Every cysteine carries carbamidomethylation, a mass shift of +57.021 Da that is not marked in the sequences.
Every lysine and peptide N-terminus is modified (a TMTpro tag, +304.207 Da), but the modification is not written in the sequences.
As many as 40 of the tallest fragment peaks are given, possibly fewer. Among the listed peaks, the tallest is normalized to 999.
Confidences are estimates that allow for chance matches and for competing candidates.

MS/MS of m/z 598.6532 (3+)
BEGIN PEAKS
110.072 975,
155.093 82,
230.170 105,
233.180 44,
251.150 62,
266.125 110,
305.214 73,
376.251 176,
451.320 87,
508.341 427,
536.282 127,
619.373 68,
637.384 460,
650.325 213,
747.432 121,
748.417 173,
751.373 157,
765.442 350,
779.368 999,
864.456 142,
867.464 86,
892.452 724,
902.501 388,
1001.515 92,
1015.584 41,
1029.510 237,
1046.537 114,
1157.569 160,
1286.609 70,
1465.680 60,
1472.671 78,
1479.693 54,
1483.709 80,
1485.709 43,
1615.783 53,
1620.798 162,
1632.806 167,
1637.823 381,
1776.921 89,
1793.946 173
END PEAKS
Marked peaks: y1 at 451.320 | y2 at 508.341 | y3 at 637.384 | y4 at 765.442 | y5 at 902.501 | y6 at 1015.584 | b1 at 376.251 | b2 at 536.282 | b3 at 650.325 | b4 at 779.368 | b5 at 892.452 | b6 at 1029.510 | b7 at 1157.569 | b8 at 1286.609 | y3-H2O at 619.373 | y4-H2O at 747.432 | y4-NH3 at 748.417 | a4 at 751.373 | a5 at 864.456 | a6 at 1001.515 | precursor at 1793.946 | int LH at 251.150 | int HQ at 266.125 | Imm-H at 110.072 | tag ion at 305.214
Assignment: ACNELHQEGK
Confidence: 0.99
Runners-up: nothing close
Monoisotopic mass: 1792.9387 Da
Backbone bonds with an ion: 9 of 9
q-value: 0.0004
Protein: Aflatoxin B1 aldehyde reductase member 4 (AKR7L, A0A9F5IVE6)
Species: Python bivittatus
Residues the ladder does not order: none

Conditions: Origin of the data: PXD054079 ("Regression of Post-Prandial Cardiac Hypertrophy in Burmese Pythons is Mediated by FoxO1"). Taxon: Python bivittatus. Sample conditions: material: heart ventricle tissue; mixed: pooled feeding timepoints (TMT multiplex). Digest: trypsin. Analysis was carried out on Q Exactive HF-X. Processing: isotope clusters collapsed and converted to charge 1; other peaks left as measured.